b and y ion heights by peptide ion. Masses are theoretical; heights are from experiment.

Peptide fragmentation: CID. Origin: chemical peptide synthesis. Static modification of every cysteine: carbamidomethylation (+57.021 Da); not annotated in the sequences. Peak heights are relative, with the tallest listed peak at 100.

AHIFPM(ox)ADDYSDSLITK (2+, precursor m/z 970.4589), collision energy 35
Mz:1471.662 rel:100 assignment:y13
Mz:1618.730 rel:39 assignment:y14
Mz:736.335 rel:26 assignment:y13 2+
Mz:322.187 rel:22 assignment:b3
Mz:469.256 rel:20 assignment:b4
Mz:1731.815 rel:15 assignment:y15
Mz:926.483 rel:13 assignment:y8
Mz:809.869 rel:10 assignment:y14 2+
Mz:1379.557 rel:10 assignment:b12
Mz:561.361 rel:9 assignment:y5
Mz:1041.510 rel:9 assignment:y9
Mz:1692.757 rel:8 assignment:b15
Mz:1014.435 rel:6 assignment:b9
Mz:1156.537 rel:6 assignment:y10
Mz:1227.574 rel:6 assignment:y11
Mz:866.411 rel:5 assignment:y15 2+
Mz:897.406 rel:5 assignment:b16 2+
Mz:899.408 rel:5 assignment:b8
Mz:934.940 rel:5 assignment:y16 2+
Mz:1579.673 rel:4 assignment:b14
Mz:763.420 rel:3 assignment:y7
Mz:784.381 rel:3 assignment:b7
Mz:1177.498 rel:3 assignment:b10
Mz:1374.609 rel:3 assignment:y12
Mz:361.245 rel:2 assignment:y3
Mz:676.388 rel:2 assignment:y6
Mz:713.344 rel:2 assignment:b6
Mz:790.340 rel:2 assignment:b14 2+
Mz:846.882 rel:2 assignment:b15 2+
Mz:566.309 rel:1 assignment:b5
Mz:733.798 rel:1 assignment:b13 2+
Mz:1264.530 rel:1 assignment:b11
Mz:1466.589 rel:1 assignment:b13
Mz:1793.805 rel:1 assignment:b16

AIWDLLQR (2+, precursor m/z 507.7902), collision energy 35
Mz:416.262 rel:100 assignment:y3
Mz:830.452 rel:75 assignment:y6
Mz:644.373 rel:19 assignment:y5
Mz:712.403 rel:16 assignment:b6
Mz:303.178 rel:15 assignment:y2
Mz:185.128 rel:13 assignment:b2
Mz:599.319 rel:11 assignment:b5
Mz:840.461 rel:10 assignment:b7
Mz:529.346 rel:7 assignment:y4
Mz:175.119 rel:6 assignment:y1
Mz:371.208 rel:6 assignment:b3
Mz:486.235 rel:6 assignment:b4
Mz:472.272 rel:3 assignment:y7 2+

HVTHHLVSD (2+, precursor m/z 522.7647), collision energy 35
Mz:412.730 rel:100 assignment:b7 2+
Mz:363.196 rel:58 assignment:b6 2+
Mz:456.246 rel:29 assignment:b8 2+
Mz:808.395 rel:22 assignment:y7
Mz:725.384 rel:17 assignment:b6
Mz:306.654 rel:15 assignment:b5 2+
Mz:237.135 rel:10 assignment:b2
Mz:612.300 rel:9 assignment:b5
Mz:824.453 rel:8 assignment:b7
Mz:570.288 rel:7 assignment:y5
Mz:475.241 rel:6 assignment:b4
Mz:221.077 rel:5 assignment:y2
Mz:320.145 rel:5 assignment:y3
Mz:907.463 rel:4 assignment:y8
Mz:433.229 rel:3 assignment:y4
Mz:707.347 rel:3 assignment:y6
Mz:354.177 rel:2 assignment:y6 2+
Mz:454.235 rel:2 assignment:y8 2+

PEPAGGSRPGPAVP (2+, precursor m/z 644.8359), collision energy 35
Mz:587.304 rel:100 assignment:b13 2+
Mz:531.788 rel:74 assignment:y12 2+
Mz:1062.569 rel:33 assignment:y12
Mz:894.479 rel:10 assignment:y10
Mz:537.303 rel:9 assignment:y6
Mz:752.369 rel:9 assignment:b8
Mz:227.103 rel:8 assignment:b2
Mz:837.458 rel:4 assignment:y9
Mz:425.214 rel:3 assignment:b9 2+
Mz:780.436 rel:3 assignment:y8
Mz:286.176 rel:2 assignment:y3
Mz:395.193 rel:2 assignment:b4
Mz:452.214 rel:2 assignment:b5
Mz:596.267 rel:2 assignment:b7
Mz:965.516 rel:2 assignment:y11
Mz:1173.601 rel:2 assignment:b13
Mz:509.235 rel:1 assignment:b6
Mz:693.404 rel:1 assignment:y7
Mz:849.421 rel:1 assignment:b9
Mz:1074.533 rel:1 assignment:b12

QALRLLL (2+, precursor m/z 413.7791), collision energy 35
Mz:348.232 rel:100 assignment:b6 2+
Mz:132.102 rel:55 assignment:y1
Mz:695.456 rel:52 assignment:b6
Mz:627.455 rel:29 assignment:y5
Mz:245.186 rel:21 assignment:y2
Mz:582.372 rel:18 assignment:b5
Mz:358.270 rel:16 assignment:y3
Mz:514.371 rel:14 assignment:y4
Mz:200.103 rel:9 assignment:b2
Mz:313.187 rel:5 assignment:b3
Mz:291.690 rel:4 assignment:b5 2+
Mz:469.288 rel:4 assignment:b4
Mz:698.492 rel:4 assignment:y6

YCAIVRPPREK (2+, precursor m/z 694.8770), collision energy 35
Mz:626.362 rel:100 assignment:y5
Mz:621.824 rel:91 assignment:b10 2+
Mz:763.392 rel:83 assignment:b6
Mz:557.303 rel:73 assignment:b9 2+
Mz:395.138 rel:41 assignment:b3
Mz:607.291 rel:41 assignment:b5
Mz:324.101 rel:19 assignment:b2
Mz:613.345 rel:18 assignment:y10 2+
Mz:508.222 rel:15 assignment:b4
Mz:533.330 rel:14 assignment:y9 2+
Mz:881.532 rel:7 assignment:y7
Mz:782.463 rel:6 assignment:y6
Mz:994.616 rel:6 assignment:y8
Mz:1065.653 rel:6 assignment:y9
Mz:497.811 rel:5 assignment:y8 2+
Mz:1242.641 rel:5 assignment:b10
Mz:276.155 rel:4 assignment:y2
Mz:432.257 rel:4 assignment:y3
Mz:441.269 rel:4 assignment:y7 2+
Mz:529.309 rel:4 assignment:y4
Mz:1113.599 rel:4 assignment:b9
Mz:1225.683 rel:4 assignment:y10
Mz:391.735 rel:3 assignment:y6 2+
Mz:430.726 rel:2 assignment:b7 2+
Mz:479.252 rel:2 assignment:b8 2+
Mz:957.497 rel:2 assignment:b8
Mz:860.445 rel:1 assignment:b7

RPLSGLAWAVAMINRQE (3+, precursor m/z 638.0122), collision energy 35
Mz:882.988 rel:100 assignment:b16 2+
Mz:818.959 rel:82 assignment:b15 2+
Mz:561.825 rel:73 assignment:b11 2+
Mz:627.345 rel:73 assignment:b12 2+
Mz:683.887 rel:64 assignment:b13 2+
Mz:526.306 rel:55 assignment:b10 2+
Mz:546.263 rel:55 assignment:y4
Mz:476.772 rel:27 assignment:b9 2+
Mz:659.347 rel:27 assignment:y5
Mz:432.220 rel:18 assignment:y3
Mz:609.308 rel:18 assignment:y10 2+
Mz:740.908 rel:18 assignment:b14 2+
Mz:773.396 rel:18 assignment:y14 2+
Mz:790.388 rel:18 assignment:y6
Mz:861.425 rel:18 assignment:y7

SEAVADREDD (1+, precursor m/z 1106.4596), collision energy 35
Mz:973.422 rel:100 assignment:b9
Mz:890.385 rel:37 assignment:y8
Mz:534.215 rel:24 assignment:y4
Mz:729.353 rel:9 assignment:b7
Mz:858.395 rel:9 assignment:b8
Mz:720.279 rel:3 assignment:y6
Mz:649.242 rel:2 assignment:y5
Mz:573.251 rel:1 assignment:b6

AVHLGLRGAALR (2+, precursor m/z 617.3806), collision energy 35
Mz:1059.642 rel:100 assignment:b11
Mz:308.172 rel:81 assignment:b3
Mz:487.299 rel:52 assignment:y5
Mz:532.328 rel:41 assignment:y10 2+
Mz:591.361 rel:28 assignment:b6
Mz:421.256 rel:25 assignment:b4
Mz:747.462 rel:25 assignment:b7
Mz:473.783 rel:23 assignment:b10 2+
Mz:946.558 rel:22 assignment:b10
Mz:463.798 rel:14 assignment:y9 2+
Mz:530.325 rel:13 assignment:b11 2+
Mz:813.505 rel:13 assignment:y8
Mz:478.277 rel:12 assignment:b5
Mz:438.264 rel:9 assignment:b9 2+
Mz:581.862 rel:9 assignment:y11 2+
Mz:875.521 rel:9 assignment:b9
Mz:175.119 rel:7 assignment:y1
Mz:359.240 rel:7 assignment:y3
Mz:926.589 rel:7 assignment:y9
Mz:288.203 rel:4 assignment:y2
Mz:407.256 rel:4 assignment:y8 2+
Mz:430.277 rel:4 assignment:y4
Mz:643.400 rel:4 assignment:y6
Mz:378.746 rel:3 assignment:y7 2+
Mz:756.484 rel:3 assignment:y7
Mz:804.484 rel:3 assignment:b8

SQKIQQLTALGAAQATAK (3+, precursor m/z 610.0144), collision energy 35
Mz:556.327 rel:100 assignment:b10 2+
Mz:717.389 rel:92 assignment:y8
Mz:805.947 rel:56 assignment:b16 2+
Mz:589.330 rel:34 assignment:y6
Mz:499.785 rel:32 assignment:b9 2+
Mz:806.973 rel:31 assignment:y16 2+
Mz:660.367 rel:24 assignment:y7
Mz:584.838 rel:22 assignment:b11 2+
Mz:655.875 rel:19 assignment:b13 2+
Mz:719.904 rel:19 assignment:b14 2+
Mz:755.423 rel:19 assignment:b15 2+
Mz:585.336 rel:18 assignment:b5
Mz:518.293 rel:17 assignment:y5
Mz:830.473 rel:16 assignment:y9
Mz:841.465 rel:16 assignment:b17 2+
Mz:871.002 rel:14 assignment:y17 2+
Mz:620.356 rel:13 assignment:b12 2+
Mz:390.235 rel:9 assignment:y4
Mz:319.198 rel:8 assignment:y3
Mz:464.267 rel:8 assignment:b8 2+
Mz:415.740 rel:7 assignment:y9 2+
Mz:713.394 rel:6 assignment:b6
Mz:742.925 rel:6 assignment:y15 2+
Mz:826.478 rel:6 assignment:b7
Mz:901.510 rel:6 assignment:y10
Mz:218.150 rel:5 assignment:y2
Mz:344.193 rel:5 assignment:b3
Mz:558.325 rel:5 assignment:y12 2+
Mz:686.383 rel:5 assignment:y14 2+
Mz:998.563 rel:5 assignment:b9
Mz:457.277 rel:4 assignment:b4
Mz:1002.558 rel:4 assignment:y11
Mz:451.259 rel:3 assignment:y10 2+
Mz:927.526 rel:3 assignment:b8
Mz:216.098 rel:2 assignment:b2
Mz:357.201 rel:2 assignment:b6 2+
Mz:413.743 rel:2 assignment:b7 2+
Mz:622.354 rel:2 assignment:y13 2+